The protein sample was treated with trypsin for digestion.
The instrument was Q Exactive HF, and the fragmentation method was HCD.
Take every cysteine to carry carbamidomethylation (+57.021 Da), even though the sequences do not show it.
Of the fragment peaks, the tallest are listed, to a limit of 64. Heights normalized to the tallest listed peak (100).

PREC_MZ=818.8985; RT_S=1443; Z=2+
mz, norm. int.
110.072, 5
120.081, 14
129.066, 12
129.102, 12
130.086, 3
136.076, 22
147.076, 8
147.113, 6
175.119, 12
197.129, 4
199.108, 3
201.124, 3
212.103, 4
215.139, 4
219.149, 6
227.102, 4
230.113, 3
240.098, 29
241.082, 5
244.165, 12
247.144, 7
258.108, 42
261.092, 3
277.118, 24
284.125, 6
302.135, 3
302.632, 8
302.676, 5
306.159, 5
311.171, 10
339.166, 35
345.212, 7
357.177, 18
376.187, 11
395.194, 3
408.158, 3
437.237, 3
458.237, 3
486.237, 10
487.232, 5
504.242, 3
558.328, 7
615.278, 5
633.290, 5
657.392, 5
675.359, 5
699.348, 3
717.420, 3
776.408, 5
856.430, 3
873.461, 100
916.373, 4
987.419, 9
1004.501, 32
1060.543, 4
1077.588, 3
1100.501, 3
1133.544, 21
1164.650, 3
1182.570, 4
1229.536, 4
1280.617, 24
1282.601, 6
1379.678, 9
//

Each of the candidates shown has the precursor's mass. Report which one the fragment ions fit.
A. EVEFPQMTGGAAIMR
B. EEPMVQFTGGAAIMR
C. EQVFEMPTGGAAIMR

Choice C, EQVFEMPTGGAAIMR.

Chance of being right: 99%
Assignments: 175.12: y1; 306.16: y2; 675.36: y7; 776.41: y8; 873.46: y9; 437.24: y9++; 1004.50: y10; 1133.54: y11; 1280.62: y12; 1379.68: y13; 258.11: b2; 357.18: b3; 504.24: b4; 633.29: b5; 856.43: y9-NH3; 240.10: b2-H2O; 241.08: b2-NH3; 339.17: b3-H2O; 486.24: b4-H2O; 615.28: b5-H2O; 230.11: a2; 129.07: internal GA; 199.11: internal PT; 219.15: internal VF-CO; 247.14: internal VF; 261.09: internal EM; 277.12: internal FE; 376.19: internal VFE; 408.16: internal FEM; 120.08: immonium F